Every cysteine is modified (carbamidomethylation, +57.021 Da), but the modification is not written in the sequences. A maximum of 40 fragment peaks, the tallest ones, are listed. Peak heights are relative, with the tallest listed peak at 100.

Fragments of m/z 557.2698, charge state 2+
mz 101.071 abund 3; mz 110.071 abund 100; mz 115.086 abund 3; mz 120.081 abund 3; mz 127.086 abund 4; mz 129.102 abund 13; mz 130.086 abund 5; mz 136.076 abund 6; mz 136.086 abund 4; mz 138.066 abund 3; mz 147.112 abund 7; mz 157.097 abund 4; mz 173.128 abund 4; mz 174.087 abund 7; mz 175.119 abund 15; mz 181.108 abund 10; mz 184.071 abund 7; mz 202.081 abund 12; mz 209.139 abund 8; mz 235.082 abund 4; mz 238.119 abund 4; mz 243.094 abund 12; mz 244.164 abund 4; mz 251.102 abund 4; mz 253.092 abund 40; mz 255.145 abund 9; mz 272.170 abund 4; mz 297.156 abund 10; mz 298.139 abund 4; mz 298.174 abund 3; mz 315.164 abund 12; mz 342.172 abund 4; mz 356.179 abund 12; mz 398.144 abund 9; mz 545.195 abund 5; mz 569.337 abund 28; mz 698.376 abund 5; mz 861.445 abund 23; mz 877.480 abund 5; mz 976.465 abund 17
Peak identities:
  110.071 imm. H
  136.076 imm. Y
  175.119 y1
  235.082 b2-H2O
  253.092 b2
  255.145 y2-NH3
  272.170 y2
  298.174 int(PLS)
  342.172 y3-NH3
  398.144 b3-H2O
  545.195 b4
  569.337 y5
  698.376 y6
  861.445 y7
  976.465 y8
Candidates:
* HDYEPLSPR 99%
Theoretical neutral mass: 1112.5251 Da; Precursor neutral mass: 1112.525 Da

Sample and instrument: The enzyme used for digestion was trypsin. Fragmentation by HCD; spectra measured on Q Exactive.